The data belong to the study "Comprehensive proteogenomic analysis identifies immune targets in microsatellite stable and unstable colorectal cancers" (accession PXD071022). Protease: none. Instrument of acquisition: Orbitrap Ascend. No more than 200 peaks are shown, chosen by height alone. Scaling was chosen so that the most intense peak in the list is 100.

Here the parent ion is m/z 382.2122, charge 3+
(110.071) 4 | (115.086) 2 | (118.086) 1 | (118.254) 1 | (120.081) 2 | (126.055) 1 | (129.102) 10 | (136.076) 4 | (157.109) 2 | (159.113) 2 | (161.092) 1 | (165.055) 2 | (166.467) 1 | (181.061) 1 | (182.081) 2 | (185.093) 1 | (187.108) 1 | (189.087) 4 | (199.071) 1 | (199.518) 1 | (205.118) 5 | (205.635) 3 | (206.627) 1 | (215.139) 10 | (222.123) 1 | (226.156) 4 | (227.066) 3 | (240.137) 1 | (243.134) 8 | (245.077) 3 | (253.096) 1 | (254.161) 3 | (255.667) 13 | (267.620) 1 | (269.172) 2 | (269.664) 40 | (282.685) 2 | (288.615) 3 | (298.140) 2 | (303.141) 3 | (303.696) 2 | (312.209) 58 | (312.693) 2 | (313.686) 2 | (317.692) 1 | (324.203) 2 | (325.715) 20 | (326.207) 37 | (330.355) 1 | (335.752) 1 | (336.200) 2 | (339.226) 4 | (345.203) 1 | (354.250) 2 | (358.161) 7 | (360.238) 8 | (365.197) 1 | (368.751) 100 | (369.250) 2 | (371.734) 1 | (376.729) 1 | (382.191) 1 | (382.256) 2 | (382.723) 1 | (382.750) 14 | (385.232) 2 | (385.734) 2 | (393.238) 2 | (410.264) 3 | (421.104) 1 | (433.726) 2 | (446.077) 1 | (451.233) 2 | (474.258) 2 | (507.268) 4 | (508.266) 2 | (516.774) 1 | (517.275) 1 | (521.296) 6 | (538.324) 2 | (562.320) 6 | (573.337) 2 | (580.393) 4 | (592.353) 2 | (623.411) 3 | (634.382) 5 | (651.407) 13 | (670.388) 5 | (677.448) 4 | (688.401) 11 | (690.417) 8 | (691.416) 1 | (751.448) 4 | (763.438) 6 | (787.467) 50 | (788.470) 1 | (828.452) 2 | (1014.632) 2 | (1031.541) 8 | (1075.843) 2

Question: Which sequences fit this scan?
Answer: IEDPKKQTSV
P(correct): 99%

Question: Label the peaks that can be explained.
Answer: 118.086 = y1 | 205.118 = y2 | 562.320 = y5 | 690.417 = y6 | 787.467 = y7 | 1031.541 = y9 | 243.134 = b2 | 358.161 = b3 | 187.108 = y2-H2O | 385.232 = y7-H2O++ | 507.268 = y9-H2O++ | 215.139 = a2 | 691.416 = y6 iso1 | 788.470 = y7 iso1

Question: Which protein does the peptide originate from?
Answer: Cingulin-like protein 1 (CGNL1, Q0VF96), residues 224 to 233.